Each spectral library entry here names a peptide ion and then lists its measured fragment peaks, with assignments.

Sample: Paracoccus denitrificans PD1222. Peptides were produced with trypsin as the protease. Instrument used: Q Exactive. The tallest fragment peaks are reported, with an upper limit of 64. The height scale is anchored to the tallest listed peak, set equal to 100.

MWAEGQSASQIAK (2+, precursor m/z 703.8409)
pk 101.071 2 imm(Q)
pk 104.053 29 imm(M)
pk 129.103 5 y1-H2O
pk 130.065 15
pk 130.087 4 y1-NH3
pk 132.081 5
pk 147.113 7 y1
pk 159.059 18
pk 159.092 20 imm(W)
pk 170.060 2
pk 173.092 3 internal-AE-CO
pk 175.119 2
pk 186.087 2 internal-GQ
pk 187.087 20
pk 189.069 2
pk 197.107 2
pk 201.069 2
pk 201.087 6 internal-AE
pk 216.098 3 internal-QS
pk 218.150 13 y2
pk 225.103 1
pk 230.130 6
pk 241.096 2
pk 245.111 10
pk 258.127 8
pk 260.107 4
pk 272.106 8
pk 272.136 4
pk 290.132 100 a2
pk 297.119 2 internal-EGQ-H2O
pk 315.131 2 internal-EGQ
pk 318.127 58 b2
pk 329.182 2 internal-SQI
pk 331.234 6 y3
pk 374.166 2 internal-QSAS
pk 387.168 5 internal-WAE
pk 389.164 24 b3
pk 400.218 2 internal-ASQI
pk 442.271 2 y4-NH3
pk 455.186 2
pk 459.298 4 y4
pk 518.208 4 b4
pk 544.239 2
pk 546.325 13 y5
pk 617.363 8 y6
pk 629.812 2 y12-NH3²⁺
pk 672.333 2
pk 694.855 3
pk 741.320 2
pk 759.330 2
pk 815.431 3 y8-NH3
pk 832.455 5 y8
pk 854.411 2
pk 872.430 5
pk 889.474 36 y9
pk 943.455 1
pk 1000.504 4 y10-H2O
pk 1018.517 28 y10
pk 1053.538 2
pk 1071.534 2 y11-H2O
pk 1072.535 3 y11-NH3
pk 1089.554 56 y11
pk 1134.600 4
pk 1275.627 3 y12
Confidence: very strong

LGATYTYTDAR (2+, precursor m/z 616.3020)
pk 86.097 100 imm(L/I)
pk 97.147 6
pk 102.056 9
pk 110.072 30
pk 115.087 11
pk 120.081 8
pk 129.103 54
pk 130.051 6
pk 130.087 12
pk 136.076 36 imm(Y)
pk 143.082 13
pk 143.118 22 a2
pk 147.113 28
pk 155.082 8
pk 157.134 24
pk 171.113 28 b2
pk 175.120 38 y1
pk 185.093 10
pk 185.128 9
pk 197.129 6
pk 242.149 8 b3
pk 246.156 31 y2
pk 252.109 9
pk 274.188 11
pk 315.128 7
pk 553.269 10
pk 625.291 8 y5
pk 726.342 22 y6
pk 828.454 8
pk 889.402 21 y7
pk 990.447 8 y8
Confidence: very strong

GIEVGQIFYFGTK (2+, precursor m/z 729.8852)
pk 101.072 4 imm(Q)
pk 102.055 12 imm(E)
pk 110.072 2
pk 120.081 13 imm(F)
pk 129.103 7 y1-H2O
pk 130.087 2 y1-NH3
pk 136.076 13 imm(Y)
pk 143.118 100 a2
pk 145.097 4
pk 147.113 7 y1
pk 159.092 4
pk 171.113 81 b2
pk 173.092 6
pk 175.119 5
pk 183.113 10
pk 186.088 13 internal-GQ
pk 199.181 4
pk 201.124 17 internal-EV-CO
pk 211.108 5 internal-EV-H2O
pk 214.119 2
pk 228.135 2
pk 229.099 2
pk 229.119 5 internal-EV
pk 232.140 8
pk 235.108 5
pk 244.166 4
pk 248.162 4 y2
pk 251.103 7
pk 254.151 2
pk 261.158 3 internal-IF
pk 279.096 4
pk 285.155 8 internal-VGQ
pk 299.172 4 internal-GQI
pk 300.156 45 b3
pk 305.183 15 y3
pk 311.139 2 internal-FY
pk 328.133 6
pk 331.209 2
pk 357.176 2
pk 371.230 2
pk 396.188 5
pk 424.227 2 internal-IFY
pk 429.180 6
pk 452.251 25 y4
pk 491.164 2
pk 509.271 2
pk 516.254 6
pk 541.350 9
pk 615.314 19 y5
pk 762.383 31 y6
pk 766.398 5
pk 781.479 4
pk 819.419 4
pk 875.468 14 y7
pk 967.501 12
pk 980.497 4
pk 986.501 2 y8-NH3
pk 1003.525 2 y8
pk 1004.528 2 y8 iso1
pk 1031.505 10
pk 1043.541 3
pk 1060.547 38 y9
pk 1159.615 13 y10
pk 1288.658 7 y11
Confidence: very strong

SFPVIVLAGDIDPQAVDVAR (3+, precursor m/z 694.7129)
pk 147.113 3
pk 159.079 3
pk 159.092 14
pk 169.134 22 internal-PV-CO
pk 175.119 20 y1
pk 185.092 3
pk 185.128 4 internal-LA
pk 185.165 17 internal-VI-CO
pk 197.129 30 internal-PV
pk 201.124 4 internal-DI-CO
pk 207.113 33 a2
pk 213.160 14 internal-VI
pk 215.139 3
pk 226.119 28 internal-PQ
pk 227.192 3
pk 229.118 8 internal-DI
pk 235.108 8 b2
pk 244.092 7 internal-AGD
pk 244.165 16
pk 246.156 10 y2
pk 293.113 4
pk 297.156 10 internal-PQA
pk 310.213 33 internal-PVI
pk 329.181 3
pk 332.160 10 b3
pk 345.225 24 y3
pk 357.177 9 internal-LAGD
pk 359.121 3
pk 375.206 9
pk 401.167 4 internal-GDID
pk 409.282 20 internal-PVIV
pk 413.217 12 b4-H2O
pk 419.724 13 y8-NH3²⁺
pk 428.238 62 y8²⁺
pk 431.229 9 b4
pk 460.250 22 y4
pk 472.204 5
pk 516.324 3
pk 522.365 14 internal-PVIVL
pk 526.305 15 b5-H2O
pk 544.312 10 b5
pk 553.328 3
pk 559.321 23 y5
pk 585.289 4
pk 593.405 8 internal-PVIVLA
pk 625.373 11 b6-H2O
pk 626.368 4
pk 630.358 53 y6
pk 643.385 5 b6
pk 673.362 4
pk 717.377 9
pk 738.457 4 b7-H2O
pk 741.389 11 y7-NH3
pk 758.420 19 y7
pk 765.448 13
pk 846.421 4
pk 855.468 100 y8
pk 970.499 21 y9
pk 977.466 3
pk 993.552 3
pk 1255.637 3 y12
pk 1256.636 4 y12 iso1
pk 1326.703 4
pk 1327.682 5
Confidence: very strong

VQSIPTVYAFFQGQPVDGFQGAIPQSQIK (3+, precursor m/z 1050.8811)
pk 226.119 8 internal-QP
pk 228.135 13 b2
pk 240.098 3
pk 276.135 7 internal-FQ
pk 280.165 4
pk 283.141 4 internal-GQP
pk 297.156 25 b3-H2O
pk 312.155 8 internal-PVD
pk 314.148 3 internal-QGQ
pk 315.167 14 b3
pk 339.167 3
pk 354.215 3
pk 369.222 3
pk 382.209 6 internal-GQPV
pk 382.248 3
pk 410.241 14 b4-H2O
pk 423.201 3 internal-FFQ
pk 428.250 3 b4
pk 441.209 6 internal-PQSQ
pk 461.220 4
pk 475.288 9 y4
pk 480.273 3
pk 481.280 5
pk 488.251 3
pk 532.279 4 internal-PTVYA
pk 554.294 8 internal-PQSQI
pk 612.321 3
pk 644.300 5 internal-PVDGFQ
pk 678.330 3
pk 679.339 7
pk 682.378 3
pk 700.400 100 y6
pk 707.410 4 b7-H2O
pk 725.411 4 b7
pk 772.364 4
pk 792.924 9 y15²⁺
pk 812.426 3
pk 813.490 10 y7
pk 814.478 4
pk 826.415 3
pk 884.520 3 y8
pk 885.442 5
pk 941.546 18 y9
pk 954.479 5
pk 959.506 9
pk 966.533 8
pk 1046.537 4
pk 1069.614 5 y10
pk 1118.571 5
pk 1119.057 4
pk 1139.551 6
pk 1147.582 4
pk 1167.629 4
pk 1196.615 4
pk 1238.669 5
pk 1273.702 8 y12
pk 1320.557 3
pk 1388.733 9 y13
pk 1402.708 6
pk 1403.714 7
pk 1489.750 3
pk 1490.745 4
pk 1566.815 3 b14
pk 1584.842 21 y15
Confidence: very strong

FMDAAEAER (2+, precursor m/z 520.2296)
pk 86.097 2
pk 103.055 1
pk 104.053 10 imm(M)
pk 120.081 90 imm(F)
pk 149.045 2
pk 158.096 5
pk 159.076 1 internal-DA-CO
pk 167.056 2
pk 175.119 16 y1
pk 187.071 3 internal-DA
pk 201.087 3 internal-AE
pk 203.118 100
pk 206.100 1
pk 219.080 1 internal-MD-CO
pk 231.112 2
pk 247.075 4 internal-MD
pk 251.121 78 a2
pk 258.108 3 internal-DAA
pk 262.089 3
pk 272.124 2 internal-AAE
pk 272.172 2
pk 279.116 10 b2
pk 287.136 2 y2-NH3
pk 299.062 4
pk 300.062 5
pk 304.162 2 y2
pk 318.111 3 internal-MDA
pk 358.173 3 y3-NH3
pk 375.200 11 y3
pk 387.150 2 internal-DAAE
pk 394.144 13 b3
pk 416.036 2
pk 504.242 11 y4
pk 575.279 20 y5
pk 646.316 30 y6
pk 743.331 2 y7-H2O
pk 744.312 3 y7-NH3
pk 761.343 86 y7
pk 874.371 1 y8-H2O
pk 892.382 17 y8
Confidence: very strong